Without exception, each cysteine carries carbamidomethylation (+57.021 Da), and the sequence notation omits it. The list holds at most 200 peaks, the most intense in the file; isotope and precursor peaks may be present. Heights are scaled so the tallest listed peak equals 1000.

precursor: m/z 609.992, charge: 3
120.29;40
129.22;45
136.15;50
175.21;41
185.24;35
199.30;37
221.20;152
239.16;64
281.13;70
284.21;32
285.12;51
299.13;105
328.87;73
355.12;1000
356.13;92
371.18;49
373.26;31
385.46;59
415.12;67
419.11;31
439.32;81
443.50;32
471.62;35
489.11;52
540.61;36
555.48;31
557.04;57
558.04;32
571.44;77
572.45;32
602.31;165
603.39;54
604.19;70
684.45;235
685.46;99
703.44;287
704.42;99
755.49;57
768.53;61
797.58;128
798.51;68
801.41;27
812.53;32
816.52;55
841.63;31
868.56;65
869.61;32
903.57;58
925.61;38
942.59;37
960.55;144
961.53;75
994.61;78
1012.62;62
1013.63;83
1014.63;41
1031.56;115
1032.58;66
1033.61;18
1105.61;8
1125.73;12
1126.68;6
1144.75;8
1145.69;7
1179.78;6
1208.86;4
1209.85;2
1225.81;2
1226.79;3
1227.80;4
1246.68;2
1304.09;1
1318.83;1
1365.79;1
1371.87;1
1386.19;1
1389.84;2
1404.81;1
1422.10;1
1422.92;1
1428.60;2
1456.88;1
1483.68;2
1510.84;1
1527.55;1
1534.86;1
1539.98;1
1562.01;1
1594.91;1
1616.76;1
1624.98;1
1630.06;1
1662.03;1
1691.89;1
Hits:
#1 GIREDIIAGSLTYYTR (99%)
Formula: C81H130N22O26
Matched intensity: 47%
Order taken from the database: G1-D5, Y14-T15
Assigned peaks: imm(Y) 136.15 | y1+ 175.21 | y3+ 439.32 | b5+ 571.44 | b5+ M+1 572.45 | y4+ 602.31 | y4+ M+1 603.39 | precursor-H2O+++ 604.19 | b6+ 684.45 | b6+ M+1 685.46 | y5+ 703.44 | y5+ M+1 704.42 | b7+ 797.58 | y6+ 816.52 | b8+ 868.56 | b8+ M+1 869.61 | y7+ 903.57 | b9+ 925.61 | y8-H2O+ 942.59 | y8+ 960.55 | y8+ M+1 961.53 | b10-H2O+ 994.61 | b10+ 1012.62 | y9-H2O+ 1013.63 | y9-H2O+ M+1 1014.63 | y9+ 1031.56 | y9+ M+1 1032.58 | b11+ 1125.73 | b12+ 1226.79 | b13+ 1389.84

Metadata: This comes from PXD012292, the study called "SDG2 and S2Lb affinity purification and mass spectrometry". The sample was prepared from Arabidopsis thaliana. The proteins had been digested by trypsin. Mass spectrometer used: Orbitrap Fusion. Expect fragment mass errors of up to 0.5 m/z.